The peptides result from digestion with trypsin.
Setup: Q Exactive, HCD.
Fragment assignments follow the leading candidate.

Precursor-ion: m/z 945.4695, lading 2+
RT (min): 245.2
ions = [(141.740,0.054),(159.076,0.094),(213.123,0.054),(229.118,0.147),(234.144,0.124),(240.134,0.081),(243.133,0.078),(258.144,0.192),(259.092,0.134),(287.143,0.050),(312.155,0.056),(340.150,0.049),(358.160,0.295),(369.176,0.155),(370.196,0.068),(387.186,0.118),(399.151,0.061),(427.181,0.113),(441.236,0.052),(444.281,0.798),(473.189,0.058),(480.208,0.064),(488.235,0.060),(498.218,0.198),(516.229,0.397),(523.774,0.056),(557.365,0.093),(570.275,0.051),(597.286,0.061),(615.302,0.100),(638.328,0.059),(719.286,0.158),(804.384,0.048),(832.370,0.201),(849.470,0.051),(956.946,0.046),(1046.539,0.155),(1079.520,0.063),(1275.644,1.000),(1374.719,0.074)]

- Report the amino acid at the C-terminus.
  K, lysine.

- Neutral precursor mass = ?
  Using (m/z − 1.00728) × 2, the mass is 1888.924 Da.

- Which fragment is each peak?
  234.144 is y2 | 444.281 is y4 | 557.365 is y5 | 849.470 is y7 | 1079.520 is y9 | 1275.644 is y11 | 638.328 is y11^2 | 1374.719 is y12 | 159.076 is b2 | 258.144 is b3 | 387.186 is b4 | 516.229 is b5 | 615.302 is b6 | 240.134 is b3-H2O | 369.176 is b4-H2O | 498.218 is b5-H2O | 597.286 is b6-H2O | 488.235 is a5 | 229.118 is internal VE | 243.133 is internal EI | 259.092 is internal EE | 312.155 is internal PVD | 340.150 is internal VEE-H2O | 358.160 is internal VEE | 427.181 is internal PVDD | 719.286 is internal PVDDYE

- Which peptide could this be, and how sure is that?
    SAVEEVPVDDYEIPLSK: 99%